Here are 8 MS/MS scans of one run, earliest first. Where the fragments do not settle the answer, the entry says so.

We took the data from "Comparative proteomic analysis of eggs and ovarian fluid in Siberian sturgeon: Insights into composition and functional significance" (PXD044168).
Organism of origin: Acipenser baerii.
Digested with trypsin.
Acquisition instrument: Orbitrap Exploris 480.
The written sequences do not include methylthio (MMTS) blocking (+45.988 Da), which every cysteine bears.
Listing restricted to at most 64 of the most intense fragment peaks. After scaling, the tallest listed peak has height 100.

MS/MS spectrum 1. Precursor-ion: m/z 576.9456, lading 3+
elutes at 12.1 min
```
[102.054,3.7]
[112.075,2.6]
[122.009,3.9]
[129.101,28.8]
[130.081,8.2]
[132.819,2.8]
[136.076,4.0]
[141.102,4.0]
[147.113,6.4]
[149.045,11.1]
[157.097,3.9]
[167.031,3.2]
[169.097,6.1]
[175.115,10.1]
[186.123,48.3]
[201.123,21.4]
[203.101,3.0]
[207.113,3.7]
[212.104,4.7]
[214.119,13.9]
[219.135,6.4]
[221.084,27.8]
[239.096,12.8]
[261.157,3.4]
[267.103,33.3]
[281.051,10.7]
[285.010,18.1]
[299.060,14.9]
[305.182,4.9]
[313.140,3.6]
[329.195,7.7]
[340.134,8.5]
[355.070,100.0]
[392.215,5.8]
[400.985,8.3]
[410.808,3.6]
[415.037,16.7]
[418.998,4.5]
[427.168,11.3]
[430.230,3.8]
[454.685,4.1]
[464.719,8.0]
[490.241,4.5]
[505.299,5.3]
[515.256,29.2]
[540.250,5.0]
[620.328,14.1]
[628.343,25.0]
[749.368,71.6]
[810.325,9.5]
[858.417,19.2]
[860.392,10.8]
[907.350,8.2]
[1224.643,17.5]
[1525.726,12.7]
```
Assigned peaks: 147.113 y(1)+ +K, 305.182 y(3)+ +TG, 505.299 y(5)+ +VT, 620.328 y(6)+ +D, 129.101 y(1)-H2O+, 186.123 y(2)-H2O+
Top hit: FQHEQGERPDVTTGK (45%); else TTDGEPNEKDALQPGR picked at isotope +1 (15%)

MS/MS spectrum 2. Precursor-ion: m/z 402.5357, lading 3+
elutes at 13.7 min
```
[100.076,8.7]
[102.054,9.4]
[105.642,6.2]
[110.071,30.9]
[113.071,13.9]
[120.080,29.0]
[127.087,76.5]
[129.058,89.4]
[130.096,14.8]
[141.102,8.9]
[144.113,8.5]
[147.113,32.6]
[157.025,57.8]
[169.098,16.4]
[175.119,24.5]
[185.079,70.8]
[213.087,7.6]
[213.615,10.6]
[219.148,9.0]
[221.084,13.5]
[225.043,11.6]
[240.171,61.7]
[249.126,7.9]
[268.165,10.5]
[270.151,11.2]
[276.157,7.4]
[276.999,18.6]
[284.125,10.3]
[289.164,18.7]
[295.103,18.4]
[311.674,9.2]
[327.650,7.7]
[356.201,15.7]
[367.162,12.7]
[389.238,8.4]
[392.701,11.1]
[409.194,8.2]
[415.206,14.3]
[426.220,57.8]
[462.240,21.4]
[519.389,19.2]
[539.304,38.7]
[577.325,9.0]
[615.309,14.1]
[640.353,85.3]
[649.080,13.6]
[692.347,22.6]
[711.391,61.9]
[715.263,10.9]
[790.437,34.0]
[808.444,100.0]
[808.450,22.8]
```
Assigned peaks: 147.113 y(1)+ +K, 389.238 y(3)+ +EL, 577.325 y(5)+ +ST, 289.164 y(5)++, 692.347 y(6)+ +D, 415.206 y(7)++ +H, 219.148 a(2)+, 102.054 immonium E, 110.071 immonium H, 120.080 immonium F
Top hit: VFEHDSTELK picked at isotope +1 (60%)

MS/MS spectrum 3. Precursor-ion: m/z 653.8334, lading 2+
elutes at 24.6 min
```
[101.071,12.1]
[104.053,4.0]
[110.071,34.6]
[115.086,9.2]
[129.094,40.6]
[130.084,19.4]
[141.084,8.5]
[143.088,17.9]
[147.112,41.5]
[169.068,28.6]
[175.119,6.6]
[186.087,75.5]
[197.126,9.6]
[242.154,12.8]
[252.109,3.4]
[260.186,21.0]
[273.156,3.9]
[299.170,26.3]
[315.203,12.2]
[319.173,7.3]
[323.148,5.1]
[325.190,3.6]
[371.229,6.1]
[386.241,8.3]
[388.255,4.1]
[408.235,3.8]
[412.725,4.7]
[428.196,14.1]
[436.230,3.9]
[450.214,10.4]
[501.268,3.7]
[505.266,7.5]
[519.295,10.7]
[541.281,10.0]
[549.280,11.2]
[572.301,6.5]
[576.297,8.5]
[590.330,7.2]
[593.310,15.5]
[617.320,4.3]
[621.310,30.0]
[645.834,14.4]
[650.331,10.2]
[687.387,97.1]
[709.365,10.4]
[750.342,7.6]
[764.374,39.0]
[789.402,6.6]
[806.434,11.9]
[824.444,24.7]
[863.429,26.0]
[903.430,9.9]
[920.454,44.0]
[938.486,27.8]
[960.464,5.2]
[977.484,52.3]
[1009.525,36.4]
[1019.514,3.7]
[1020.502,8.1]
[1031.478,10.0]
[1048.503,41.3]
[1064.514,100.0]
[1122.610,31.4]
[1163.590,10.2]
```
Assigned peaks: 175.119 y(1)+ +R, 319.173 y(3)+ +GS, 450.214 y(4)+ +M, 549.280 y(5)+ +V, 650.331 y(6)+ +T, 764.374 y(7)+ +N, 920.454 y(9)+ +GV, 977.484 y(10)+ +G, 1064.514 y(11)+ +S, 1163.590 y(12)+ +V, 242.154 b(3)+ +AAV, 903.430 y(9)-NH3+, 960.464 y(10)-NH3+, 115.086 a(2)+, 104.053 immonium M
Top hit: AAVSGGVNTVMGSR picked at isotope +1 (99%)
Molecular formula: C52H92N18O19S; Matched intensity: 28%; Backbone bonds with an ion: 10 of 13; From protein: Perilipin (EOD39_15891, A0A444V758)

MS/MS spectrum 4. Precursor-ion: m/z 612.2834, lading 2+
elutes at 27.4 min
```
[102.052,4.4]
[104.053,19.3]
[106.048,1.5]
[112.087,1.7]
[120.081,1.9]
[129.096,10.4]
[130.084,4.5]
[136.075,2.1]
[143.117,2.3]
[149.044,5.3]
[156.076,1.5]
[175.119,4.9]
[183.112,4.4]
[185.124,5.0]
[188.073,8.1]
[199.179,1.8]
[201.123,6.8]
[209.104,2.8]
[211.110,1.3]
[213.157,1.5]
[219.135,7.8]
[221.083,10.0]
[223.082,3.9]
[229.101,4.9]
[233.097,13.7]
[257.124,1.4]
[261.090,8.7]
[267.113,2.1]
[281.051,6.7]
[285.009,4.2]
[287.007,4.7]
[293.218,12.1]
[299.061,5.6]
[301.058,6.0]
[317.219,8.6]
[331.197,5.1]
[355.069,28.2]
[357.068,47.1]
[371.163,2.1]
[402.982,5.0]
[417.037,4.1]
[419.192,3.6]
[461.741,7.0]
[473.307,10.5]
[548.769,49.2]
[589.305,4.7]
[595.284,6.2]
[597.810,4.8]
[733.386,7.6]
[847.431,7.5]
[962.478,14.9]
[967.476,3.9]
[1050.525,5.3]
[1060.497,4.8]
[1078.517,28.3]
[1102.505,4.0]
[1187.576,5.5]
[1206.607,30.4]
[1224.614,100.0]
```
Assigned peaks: 317.219 y(3)+ +GLK, 473.307 y(5)+ +GV, 733.386 y(7)+ +ME, 847.431 y(8)+ +N, 261.090 b(2)+ +ME, 233.097 a(2)+, 104.053 immonium M
Top hit: MENNMEGVGLK picked at isotope +2 (65%); else MEN[Deamidated]NMEGVGLK picked at isotope +1 (5%)

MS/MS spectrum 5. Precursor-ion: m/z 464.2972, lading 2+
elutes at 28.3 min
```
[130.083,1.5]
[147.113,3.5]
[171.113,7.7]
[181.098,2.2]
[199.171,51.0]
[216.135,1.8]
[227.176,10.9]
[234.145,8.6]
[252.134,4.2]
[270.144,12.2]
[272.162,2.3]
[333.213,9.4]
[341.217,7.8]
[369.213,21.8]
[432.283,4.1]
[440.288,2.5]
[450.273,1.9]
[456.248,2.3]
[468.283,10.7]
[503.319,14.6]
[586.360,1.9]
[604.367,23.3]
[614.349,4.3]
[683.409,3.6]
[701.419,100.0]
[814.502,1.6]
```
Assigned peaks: 147.113 y(1)+ +K, 234.145 y(2)+ +S, 333.213 y(3)+ +V, 432.283 y(4)+ +V, 503.319 y(5)+ +A, 604.367 y(6)+ +T, 701.419 y(7)+ +P, 814.502 y(8)+ +I, 227.176 b(2)+ +LI, 216.135 y(2)-H2O+, 586.360 y(6)-H2O+, 683.409 y(7)-H2O+, 171.113 internal AV, 252.134 internal PTA-H2O, 270.144 internal PTA, 272.162 internal TAV, 369.213 internal PTAV, 468.283 internal PTAVV
Top hit: LIPTAVVSK (50%); else ILPTAVVSK (50%)

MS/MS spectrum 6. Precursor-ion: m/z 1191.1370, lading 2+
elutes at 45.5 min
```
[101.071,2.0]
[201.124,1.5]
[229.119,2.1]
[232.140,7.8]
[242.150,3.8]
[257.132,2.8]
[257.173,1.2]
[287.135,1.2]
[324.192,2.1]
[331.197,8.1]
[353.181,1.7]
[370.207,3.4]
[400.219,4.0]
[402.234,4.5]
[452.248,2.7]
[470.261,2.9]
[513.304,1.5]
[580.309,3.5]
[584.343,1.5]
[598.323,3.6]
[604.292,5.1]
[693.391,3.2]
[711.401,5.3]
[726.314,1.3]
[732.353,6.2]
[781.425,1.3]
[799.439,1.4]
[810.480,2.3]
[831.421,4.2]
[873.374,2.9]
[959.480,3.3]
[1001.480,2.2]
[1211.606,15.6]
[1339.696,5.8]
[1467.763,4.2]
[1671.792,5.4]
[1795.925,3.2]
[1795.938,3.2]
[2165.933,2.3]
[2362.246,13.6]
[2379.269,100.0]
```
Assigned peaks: 232.140 y(2)+ +GR, 726.314 y(6)+, 873.374 y(7)+ +F, 1001.480 y(8)+ +K, 1211.606 y(10)+ +PI, 1339.696 y(11)+ +K, 1467.763 y(12)+ +Q, 1795.938 y(15)+ +SQL, 201.124 b(2)+ +LS, 400.219 b(4)+ +QA, 513.304 b(5)+ +L, 584.343 b(6)+ +A, 799.439 b(8)+ +SQ, 781.425 b(8)-H2O+, 2379.269 precursor+, 287.135 internal SQA, 370.207 internal QLQ, 101.071 immonium Q
Top hit: LSQALASQLQKPIKFEYSN[Deamidated]GR picked at isotope +2 (85%)
Molecular formula: C106H171N29O33; Matched intensity: 63%; Backbone bonds with an ion: 12 of 20

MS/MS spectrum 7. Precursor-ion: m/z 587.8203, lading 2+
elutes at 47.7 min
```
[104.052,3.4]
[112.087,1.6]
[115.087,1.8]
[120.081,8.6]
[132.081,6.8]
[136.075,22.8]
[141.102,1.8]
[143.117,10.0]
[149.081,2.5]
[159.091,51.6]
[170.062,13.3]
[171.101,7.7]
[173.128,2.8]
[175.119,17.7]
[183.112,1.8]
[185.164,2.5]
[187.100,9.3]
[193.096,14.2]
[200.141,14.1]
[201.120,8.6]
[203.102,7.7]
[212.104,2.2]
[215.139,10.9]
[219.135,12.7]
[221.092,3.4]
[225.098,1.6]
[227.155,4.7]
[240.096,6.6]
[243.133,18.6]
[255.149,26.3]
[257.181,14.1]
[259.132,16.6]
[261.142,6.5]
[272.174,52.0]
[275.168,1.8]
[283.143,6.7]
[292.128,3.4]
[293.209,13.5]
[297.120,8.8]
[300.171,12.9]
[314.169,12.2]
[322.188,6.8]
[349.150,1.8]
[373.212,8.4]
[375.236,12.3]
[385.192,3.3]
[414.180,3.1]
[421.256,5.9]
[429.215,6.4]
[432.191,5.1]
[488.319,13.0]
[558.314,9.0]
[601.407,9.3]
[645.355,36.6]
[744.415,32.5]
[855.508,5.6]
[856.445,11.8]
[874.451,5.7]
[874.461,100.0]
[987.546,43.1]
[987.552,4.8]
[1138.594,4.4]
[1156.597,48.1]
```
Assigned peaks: 175.119 y(1)+ +R, 322.188 y(2)+ +F, 421.256 y(3)+ +V, 558.314 y(4)+ +H, 744.415 y(6)+ +VS, 300.171 b(2)+ +WL, 429.215 b(3)+ +E, 314.169 y(5)-H2O++, 272.174 a(2)+, 112.087 immonium R-NH3, 120.081 immonium F, 159.091 immonium W
Top hit: WLEVSHVFR picked at isotope +2 (99%)
Molecular formula: C56H81N15O13; Matched intensity: 26%; Backbone bonds with an ion: 6 of 8; From protein: F-box only protein 50 (nccrp1, A0AAD8CNP9)

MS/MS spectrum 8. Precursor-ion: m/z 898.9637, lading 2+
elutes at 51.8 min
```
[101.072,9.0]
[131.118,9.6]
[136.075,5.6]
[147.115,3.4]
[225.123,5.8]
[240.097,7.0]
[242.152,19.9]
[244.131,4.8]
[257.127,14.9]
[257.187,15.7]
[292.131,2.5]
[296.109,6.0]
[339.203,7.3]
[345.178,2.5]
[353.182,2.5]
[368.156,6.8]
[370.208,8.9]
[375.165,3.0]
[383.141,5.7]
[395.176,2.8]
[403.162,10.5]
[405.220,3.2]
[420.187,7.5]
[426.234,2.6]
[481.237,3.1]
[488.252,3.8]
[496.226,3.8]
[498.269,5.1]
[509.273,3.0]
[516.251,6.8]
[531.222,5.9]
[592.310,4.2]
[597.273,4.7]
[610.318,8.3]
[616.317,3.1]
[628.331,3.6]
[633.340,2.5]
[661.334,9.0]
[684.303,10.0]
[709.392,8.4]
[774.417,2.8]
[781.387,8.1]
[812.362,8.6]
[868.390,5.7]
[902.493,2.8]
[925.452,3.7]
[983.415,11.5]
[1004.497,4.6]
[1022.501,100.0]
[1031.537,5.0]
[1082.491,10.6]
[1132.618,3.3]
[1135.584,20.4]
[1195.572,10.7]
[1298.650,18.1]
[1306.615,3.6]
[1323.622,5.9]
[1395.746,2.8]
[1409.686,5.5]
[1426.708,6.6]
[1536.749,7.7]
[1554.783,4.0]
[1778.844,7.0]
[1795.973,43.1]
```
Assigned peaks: 147.115 y(1)+ +K, 296.109 y(2)+ +C, 395.176 y(3)+ +V, 496.226 y(4)+ +T, 597.273 y(5)+ +T, 684.303 y(6)+ +S, 812.362 y(7)+ +Q, 925.452 y(8)+ +I, 1022.501 y(9)+ +P, 1135.584 y(10)+ +I, 1298.650 y(11)+ +Y, 1426.708 y(12)+ +Q, 1554.783 y(13)+ +Q, 242.152 b(2)+ +LQ, 370.208 b(3)+ +Q, 498.269 b(4)+ +Q, 661.334 b(5)+ +Y, 774.417 b(6)+ +I, 1004.497 y(9)-H2O+, 1409.686 y(12)-NH3+, 1536.749 y(13)-H2O+, 225.123 b(2)-NH3+, 353.182 b(3)-NH3+, 481.237 b(4)-NH3+, 633.340 a(5)+, 257.127 internal QQ, 292.131 internal QY, 339.203 internal PIQ, 420.187 internal QQY, 426.234 internal PIQS, 628.331 internal PIQSTT, 101.072 immonium Q, 136.075 immonium Y
Top hit: LQQQYIPIQSTTVCK picked at isotope +1 (99%)
Molecular formula: C78H130N20O24S2; Matched intensity: 58%; Backbone bonds with an ion: 13 of 14; From protein: Ovochymase-2 (EOD39_12061, A0A444UM21)